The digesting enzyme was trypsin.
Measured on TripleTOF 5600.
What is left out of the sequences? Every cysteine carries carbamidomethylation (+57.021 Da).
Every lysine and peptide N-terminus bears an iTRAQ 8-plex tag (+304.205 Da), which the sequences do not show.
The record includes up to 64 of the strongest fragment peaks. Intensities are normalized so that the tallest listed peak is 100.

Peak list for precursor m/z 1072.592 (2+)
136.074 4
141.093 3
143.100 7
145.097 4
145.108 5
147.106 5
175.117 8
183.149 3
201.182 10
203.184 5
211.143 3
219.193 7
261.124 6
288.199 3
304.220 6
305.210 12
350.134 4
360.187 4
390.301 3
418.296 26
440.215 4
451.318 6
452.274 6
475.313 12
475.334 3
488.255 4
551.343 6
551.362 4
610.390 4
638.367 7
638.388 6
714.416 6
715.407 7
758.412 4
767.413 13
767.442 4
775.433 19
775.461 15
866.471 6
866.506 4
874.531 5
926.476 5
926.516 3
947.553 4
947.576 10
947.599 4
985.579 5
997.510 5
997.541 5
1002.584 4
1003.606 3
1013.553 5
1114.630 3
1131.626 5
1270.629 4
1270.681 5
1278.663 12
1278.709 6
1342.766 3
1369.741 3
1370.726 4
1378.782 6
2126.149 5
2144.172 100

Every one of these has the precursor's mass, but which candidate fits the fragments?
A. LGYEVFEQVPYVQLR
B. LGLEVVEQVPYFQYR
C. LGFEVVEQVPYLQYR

Option: A; peptide: LGYEVFEQVPYVQLR.

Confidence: confident
Assigned peaks:
imm. Y 136.07
y1 175.12
y2 288.20
whole tag 305.21
int GYE 350.13
a1 390.30
b1 418.30
b2 475.31
a3 610.39
b3 638.39
y6-NH3 758.41
b4 767.41
y6 775.43
b5 866.51
y7 874.53
y8 1002.58
b6 1013.55
y9 1131.63
b8 1270.68
y10 1278.66
b9 1369.74
parent 2144.17